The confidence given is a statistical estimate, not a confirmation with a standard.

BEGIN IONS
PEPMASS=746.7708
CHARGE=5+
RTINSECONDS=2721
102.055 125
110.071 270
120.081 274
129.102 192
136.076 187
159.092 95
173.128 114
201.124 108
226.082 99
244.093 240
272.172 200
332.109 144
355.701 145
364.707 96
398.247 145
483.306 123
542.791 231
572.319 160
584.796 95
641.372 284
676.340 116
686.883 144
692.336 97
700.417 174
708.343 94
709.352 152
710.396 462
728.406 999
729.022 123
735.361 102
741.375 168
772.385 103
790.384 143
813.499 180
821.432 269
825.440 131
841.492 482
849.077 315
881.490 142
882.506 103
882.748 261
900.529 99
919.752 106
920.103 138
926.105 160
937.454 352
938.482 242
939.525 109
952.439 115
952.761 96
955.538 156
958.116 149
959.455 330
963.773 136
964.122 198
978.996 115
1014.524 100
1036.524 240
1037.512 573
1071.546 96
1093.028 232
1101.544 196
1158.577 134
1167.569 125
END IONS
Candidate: LRVNTGSLNETDDIQGVSHFLEHMVFNGSTHFK (99%)
Mods: none
Precursor error: +4.6 ppm
Bond coverage: 16 of 32
Order not shown by the fragments: L1-N4, T5-G6, G16-V17, S18-H23, G28-K33
Assignments:
y6: 676.340
y7: 790.384
y8: 937.454
y9: 1036.524
y10: 1167.569
y16(2+): 959.455
y18(2+): 1037.512
y19(2+): 1101.544
y20(3+): 772.385
y22(3+): 849.077
y23(3+): 882.748
y25(3+): 963.773
b4: 483.306
b6: 641.372
b7: 728.406
b7(2+): 364.707
b8: 841.492
b9: 955.538
b10(2+): 542.791
b13(2+): 708.343
y1-18: 129.102
y19-17(2+): 1093.028
b7-18: 710.396
b7-18(2+): 355.701
b11-17(2+): 584.796
a8: 813.499
internal SL-28: 173.128
internal SL: 201.124
internal NE-18: 226.082
internal NE: 244.093
internal TDD: 332.109
imm(E): 102.055
imm(H): 110.071
imm(F): 120.081

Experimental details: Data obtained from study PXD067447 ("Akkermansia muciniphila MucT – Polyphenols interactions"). This sample is of Akkermansia muciniphila ATCC BAA-835 origin. Experimental condition: strain: MucT (ATCC BAA-835); material: cells; medium: basal medium; treatment: vehicle control; time: 12 h. Digestion of the proteins employed trypsin. Setup: Orbitrap Exploris 480, HCD.